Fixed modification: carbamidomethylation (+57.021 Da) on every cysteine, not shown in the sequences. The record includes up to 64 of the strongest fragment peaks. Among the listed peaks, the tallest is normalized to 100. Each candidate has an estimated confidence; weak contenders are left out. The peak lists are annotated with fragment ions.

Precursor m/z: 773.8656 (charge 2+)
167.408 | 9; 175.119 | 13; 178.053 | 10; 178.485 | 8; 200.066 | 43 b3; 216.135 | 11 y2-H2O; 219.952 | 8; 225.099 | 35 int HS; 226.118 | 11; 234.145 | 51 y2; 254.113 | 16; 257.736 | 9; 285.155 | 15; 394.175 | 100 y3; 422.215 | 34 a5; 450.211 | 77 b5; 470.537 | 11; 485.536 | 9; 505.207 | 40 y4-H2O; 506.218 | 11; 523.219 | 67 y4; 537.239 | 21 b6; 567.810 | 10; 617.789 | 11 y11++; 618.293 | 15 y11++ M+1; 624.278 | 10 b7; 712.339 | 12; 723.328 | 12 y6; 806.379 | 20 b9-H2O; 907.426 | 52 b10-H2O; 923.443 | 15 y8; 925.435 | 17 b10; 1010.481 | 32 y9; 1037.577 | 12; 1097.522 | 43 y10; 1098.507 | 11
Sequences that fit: {"(fo)-GGGLHSSSLTVECSK": "fairly high, 90%"}
Precursor error: +4.7 ppm; Explained intensity: 80%; Bond coverage: 10 of 14; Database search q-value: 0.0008

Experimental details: Sample species: Mus musculus. The digestion used trypsin. MS instrument: Q Exactive | fragmentation: HCD.